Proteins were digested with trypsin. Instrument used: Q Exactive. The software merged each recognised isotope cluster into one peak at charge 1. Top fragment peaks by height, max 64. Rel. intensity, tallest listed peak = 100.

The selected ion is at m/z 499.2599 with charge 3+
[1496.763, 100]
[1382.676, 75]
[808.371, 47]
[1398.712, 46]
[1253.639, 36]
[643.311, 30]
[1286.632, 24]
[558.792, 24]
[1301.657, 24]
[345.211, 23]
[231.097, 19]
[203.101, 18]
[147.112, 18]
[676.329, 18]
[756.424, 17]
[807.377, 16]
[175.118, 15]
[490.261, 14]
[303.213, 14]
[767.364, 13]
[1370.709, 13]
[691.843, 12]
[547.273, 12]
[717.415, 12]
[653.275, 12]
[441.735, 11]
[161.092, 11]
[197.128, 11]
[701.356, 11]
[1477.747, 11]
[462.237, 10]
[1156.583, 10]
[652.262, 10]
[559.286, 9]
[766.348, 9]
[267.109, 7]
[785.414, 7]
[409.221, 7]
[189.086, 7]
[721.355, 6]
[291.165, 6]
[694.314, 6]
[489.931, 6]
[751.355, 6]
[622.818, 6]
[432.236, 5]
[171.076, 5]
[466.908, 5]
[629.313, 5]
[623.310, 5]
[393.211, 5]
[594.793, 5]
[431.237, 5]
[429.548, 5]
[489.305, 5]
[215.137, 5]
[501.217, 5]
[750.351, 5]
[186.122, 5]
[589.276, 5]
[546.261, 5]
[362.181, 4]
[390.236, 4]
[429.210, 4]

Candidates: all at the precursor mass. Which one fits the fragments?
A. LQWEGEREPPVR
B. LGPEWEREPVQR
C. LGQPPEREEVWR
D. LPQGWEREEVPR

D = LPQGWEREEVPR. A count of matched b and y ions gives 5 for A, 3 for B, 3 for C and 8 for D.

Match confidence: 98%
Peak labels:
1382.676  y11
643.311  y10++
175.118  y1
691.843  y11++
785.414  y6
694.314  b6-NH3
629.313  y5
393.211  y6++
429.548  y10+++ 13C
186.122  y3++
429.210  y10+++